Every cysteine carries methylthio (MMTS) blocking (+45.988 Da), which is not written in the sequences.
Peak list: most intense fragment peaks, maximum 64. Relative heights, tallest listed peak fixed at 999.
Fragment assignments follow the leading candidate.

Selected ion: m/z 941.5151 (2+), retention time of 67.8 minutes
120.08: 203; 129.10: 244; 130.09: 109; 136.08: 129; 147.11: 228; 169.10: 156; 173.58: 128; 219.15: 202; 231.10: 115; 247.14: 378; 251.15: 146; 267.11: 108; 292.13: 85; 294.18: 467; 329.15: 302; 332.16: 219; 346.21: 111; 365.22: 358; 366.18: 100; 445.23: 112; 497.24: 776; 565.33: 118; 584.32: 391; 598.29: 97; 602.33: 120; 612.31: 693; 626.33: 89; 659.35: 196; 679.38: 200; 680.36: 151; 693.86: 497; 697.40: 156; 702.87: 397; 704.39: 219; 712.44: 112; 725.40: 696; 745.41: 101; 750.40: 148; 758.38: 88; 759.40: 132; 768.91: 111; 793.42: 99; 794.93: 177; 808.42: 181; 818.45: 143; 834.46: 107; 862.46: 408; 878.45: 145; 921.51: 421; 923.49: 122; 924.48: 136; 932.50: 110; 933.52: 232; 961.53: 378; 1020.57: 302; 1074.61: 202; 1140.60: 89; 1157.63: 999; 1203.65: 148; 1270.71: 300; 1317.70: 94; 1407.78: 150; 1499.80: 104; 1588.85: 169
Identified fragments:
* 147.11 = y1
* 294.18 = y2
* 365.22 = y3
* 565.33 = y5
* 679.38 = y6
* 808.42 = y7
* 921.51 = y8
* 1020.57 = y9
* 1157.63 = y10
* 1270.71 = y11
* 1407.78 = y12
* 704.39 = y12++
* 768.91 = y13++
* 818.45 = y14++
* 247.14 = b2
* 346.21 = b3
* 612.31 = b5
* 725.40 = b6
* 862.46 = b7
* 961.53 = b8
* 1074.61 = b9
* 1203.65 = b10
* 602.33 = b10++
* 1317.70 = b11
* 659.35 = b11++
* 702.87 = b12++
* 1588.85 = b14
* 794.93 = b14++
* 129.10 = y1-H2O
* 130.09 = y1-NH3
* 1140.60 = y10-NH3
* 693.86 = b12-H2O++
* 1499.80 = b13-H2O
* 750.40 = b13-H2O++
* 219.15 = a2
* 584.32 = a5
* 697.40 = a6
* 834.46 = a7
* 932.50 = prec-H2O++
* 251.15 = internal HI
* 267.11 = internal EH
* 366.18 = internal VEH
* 120.08 = Imm-F
Top hit: VFVEHIHVLENSLAFK
Confidence: very high
Close rivals: none
Modifications: none
Share of listed intensity explained: 76%
Backbone bonds with an ion: 14 of 15
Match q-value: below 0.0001
Protein match: Major urinary protein 4 (Mup4, P11590)
Residues: 56-71
Neutral mass: 1881.016 Da

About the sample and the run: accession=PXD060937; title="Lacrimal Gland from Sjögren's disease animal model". In terms of species, the sample is from Mus musculus. Proteins were digested with trypsin. Instrument: Orbitrap Fusion ETD, HCD.